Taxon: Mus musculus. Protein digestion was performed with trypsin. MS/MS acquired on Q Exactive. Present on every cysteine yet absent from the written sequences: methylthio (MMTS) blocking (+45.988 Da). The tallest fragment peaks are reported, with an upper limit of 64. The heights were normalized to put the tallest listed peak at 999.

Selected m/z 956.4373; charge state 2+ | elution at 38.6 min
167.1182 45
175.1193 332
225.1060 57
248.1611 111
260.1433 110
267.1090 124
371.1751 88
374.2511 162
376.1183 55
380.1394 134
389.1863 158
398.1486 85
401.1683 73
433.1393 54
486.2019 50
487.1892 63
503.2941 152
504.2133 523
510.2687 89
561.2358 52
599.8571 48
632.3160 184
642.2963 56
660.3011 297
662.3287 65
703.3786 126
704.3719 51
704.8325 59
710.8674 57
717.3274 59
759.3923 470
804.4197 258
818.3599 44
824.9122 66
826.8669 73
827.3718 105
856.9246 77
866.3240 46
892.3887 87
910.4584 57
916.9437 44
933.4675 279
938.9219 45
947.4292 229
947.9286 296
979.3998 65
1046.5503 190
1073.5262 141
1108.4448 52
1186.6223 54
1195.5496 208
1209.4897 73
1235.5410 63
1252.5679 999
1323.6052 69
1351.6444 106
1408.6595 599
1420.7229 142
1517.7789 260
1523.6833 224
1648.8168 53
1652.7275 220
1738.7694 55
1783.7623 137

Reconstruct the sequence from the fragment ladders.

The precursor sits at m/z 956.4373 with charge 2+, so the neutral mass is 1910.860 Da.

The y ions, taken from the C-terminus, build up from water plus a proton (19.018):
y1 175.1193: +156.1015 = R
y3 374.2511: +199.1318 = a mass that would fit A + K
y4 503.2941: +129.0430 = E
y6 703.3786: +200.0845 = a mass that would fit A + E
y7 804.4197: +101.0411 = T
y8 933.4675: +129.0478 = E
y9 1046.5503: +113.0828 = L/I
y10 1195.5496: +148.9993 = C(+45.99)
y11 1252.5679: +57.0183 = G
y12 1351.6444: +99.0765 = V
y13 1408.6595: +57.0151 = G
y14 1523.6833: +115.0238 = D
y15 1652.7275: +129.0442 = E
y16 1783.7623: +131.0348 = M
MH+ minus the last y ion: 128.11 = K

Here is the b series, read from the N-terminus and starting from a proton (1.007):
b2 260.1433: +259.1360 = a mass that would fit K + M
b3 389.1863: +129.0430 = E
b4 504.2133: +115.0270 = D
b5 561.2358: +57.0225 = G
b6 660.3011: +99.0653 = V
b7 717.3274: +57.0263 = G
b8 866.3240: +148.9966 = C(+45.99)
b9 979.3998: +113.0758 = L/I
b10 1108.4448: +129.0450 = E
b11 1209.4897: +101.0449 = T

These steps get as far as KMEDGVGCLET[gap 200.0845]E[gap 199.1318]R, leaving the gaps open. L is written for L/I.

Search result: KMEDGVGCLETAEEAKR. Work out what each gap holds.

AE accounts for the 200.0845 gap (calc. 200.080).
AK accounts for the 199.1318 gap (calc. 199.132).
The whole peptide comes to 1910.854 Da, against 1910.860 measured.

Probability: 99%
Marked peaks:
mz,ion
175.1193,y1
374.2511,y3
503.2941,y4
703.3786,y6
804.4197,y7
933.4675,y8
1046.5503,y9
1195.5496,y10
1252.5679,y11
1351.6444,y12
1408.6595,y13
704.8325,y13++
1523.6833,y14
1652.7275,y15
826.8669,y15++
1783.7623,y16
892.3887,y16++
260.1433,b2
389.1863,b3
504.2133,b4
561.2358,b5
660.3011,b6
717.3274,b7
866.3240,b8
979.3998,b9
1108.4448,b10
1209.4897,b11
1235.5410,y11-NH3
818.3599,y15-NH3++
371.1751,b3-H2O
486.2019,b4-H2O
487.1892,b4-NH3
642.2963,b6-H2O
947.4292,prec-H2O++
947.9286,prec-NH3++
376.1183,internal MED
401.1683,internal EDGV
433.1393,internal MEDG
827.3718,y15++ isotope